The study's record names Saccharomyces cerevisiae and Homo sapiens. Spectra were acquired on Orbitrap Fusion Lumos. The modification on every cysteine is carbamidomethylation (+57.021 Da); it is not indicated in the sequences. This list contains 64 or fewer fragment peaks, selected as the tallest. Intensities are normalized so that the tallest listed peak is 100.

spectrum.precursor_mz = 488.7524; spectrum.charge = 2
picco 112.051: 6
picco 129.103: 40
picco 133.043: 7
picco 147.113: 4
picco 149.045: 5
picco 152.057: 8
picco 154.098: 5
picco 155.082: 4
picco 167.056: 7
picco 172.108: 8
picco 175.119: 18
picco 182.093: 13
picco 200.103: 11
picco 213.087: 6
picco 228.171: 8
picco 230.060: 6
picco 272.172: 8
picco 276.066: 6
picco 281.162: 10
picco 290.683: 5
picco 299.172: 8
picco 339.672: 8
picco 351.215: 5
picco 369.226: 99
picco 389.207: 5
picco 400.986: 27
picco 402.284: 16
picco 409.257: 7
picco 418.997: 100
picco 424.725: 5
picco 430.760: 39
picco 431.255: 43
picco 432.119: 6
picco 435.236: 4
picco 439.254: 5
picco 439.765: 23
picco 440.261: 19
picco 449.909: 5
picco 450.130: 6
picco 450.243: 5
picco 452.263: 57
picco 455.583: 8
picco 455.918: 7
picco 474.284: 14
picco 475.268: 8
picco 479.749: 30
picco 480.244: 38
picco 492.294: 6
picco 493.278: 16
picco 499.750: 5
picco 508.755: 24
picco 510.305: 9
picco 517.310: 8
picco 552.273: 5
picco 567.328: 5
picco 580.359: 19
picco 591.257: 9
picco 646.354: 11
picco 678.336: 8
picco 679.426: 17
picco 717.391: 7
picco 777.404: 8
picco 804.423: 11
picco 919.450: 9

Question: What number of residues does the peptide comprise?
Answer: 8 residues long.

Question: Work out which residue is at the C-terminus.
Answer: It is arginine (R).

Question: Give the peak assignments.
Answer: 175.119: y1+; 272.172: y2+; 369.226: y3+; 678.336: y5+; 339.672: y5++; 777.404: y6+; 389.207: y6++; 424.725: y7++; 200.103: b2+; 299.172: b3+; 351.215: y3-H2O+; 452.263: y4-H3PO4+; 580.359: y5-H3PO4+; 290.683: y5-H3PO4++; 679.426: y6-H3PO4+; 182.093: b2-H2O+; 281.162: b3-H2O+; 409.257: b4-H2O+; 510.305: b5-H3PO4+; 591.257: b5-NH3+; 172.108: a2+; 439.765: precursor-H3PO4++; 479.749: precursor-H2O++; 480.244: precursor-NH3++; 228.171: internal VK; 440.261: precursor-H3PO4++ isotope

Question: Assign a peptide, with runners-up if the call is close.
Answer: QAVKT[Phospho]PPR
Probability: 0.99

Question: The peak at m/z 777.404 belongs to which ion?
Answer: The ion y6+ accounts for m/z 777.404: the last 6 residues (VKTPPR), charge 1+.

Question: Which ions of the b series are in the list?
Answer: b2 and b3.

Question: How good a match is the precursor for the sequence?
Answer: That is an error of 0.0 ppm, since the calculated m/z is 488.7524.